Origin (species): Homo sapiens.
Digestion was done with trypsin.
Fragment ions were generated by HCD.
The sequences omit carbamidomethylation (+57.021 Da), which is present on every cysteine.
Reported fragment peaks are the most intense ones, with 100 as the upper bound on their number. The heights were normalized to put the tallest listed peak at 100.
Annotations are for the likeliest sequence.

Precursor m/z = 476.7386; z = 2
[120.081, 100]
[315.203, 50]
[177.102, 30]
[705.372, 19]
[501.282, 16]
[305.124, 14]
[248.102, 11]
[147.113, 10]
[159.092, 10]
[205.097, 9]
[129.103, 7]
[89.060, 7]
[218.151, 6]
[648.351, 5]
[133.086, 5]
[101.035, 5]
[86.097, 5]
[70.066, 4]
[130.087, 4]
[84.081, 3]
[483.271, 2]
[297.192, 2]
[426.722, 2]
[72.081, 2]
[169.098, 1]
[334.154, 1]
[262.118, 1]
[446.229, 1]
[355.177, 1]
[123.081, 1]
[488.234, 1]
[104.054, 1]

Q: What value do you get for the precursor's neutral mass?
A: 951.463 Da, the result of (m/z minus 1.00728) times 2.

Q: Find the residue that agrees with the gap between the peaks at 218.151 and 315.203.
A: For a gap of 97.052, the match is proline (P), with residue mass 97.053.

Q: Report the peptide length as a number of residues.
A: 8 residues in total.

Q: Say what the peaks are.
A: 70.066 immonium P, 84.081 immonium K-17, 101.035 b1, 120.081 immonium F, 129.103 y1-18, 130.087 y1-17, 147.113 y1, 159.092 immonium W, 169.098 PA internal, 177.102 FG-28 internal, 205.097 FG internal, 218.151 y2, 248.102 b2, 297.192 y3-18, 305.124 b3, 315.203 y3, 334.154 FW internal, 355.177 WPA internal, 426.722 y7^2+, 483.271 y4-18, 501.282 y4, 648.351 y5, 705.372 y6

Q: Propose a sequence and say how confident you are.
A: [Carbamyl]-GFGFWPAK 99%

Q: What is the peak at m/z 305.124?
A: m/z 305.124 is labelled b3, which refers to the first 3 residues (GFG), charge 1+.

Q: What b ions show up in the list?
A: b1, b2 and b3.

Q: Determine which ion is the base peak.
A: The peak at m/z 120.081 is assigned to immonium F, which represents the immonium ion of phenylalanine.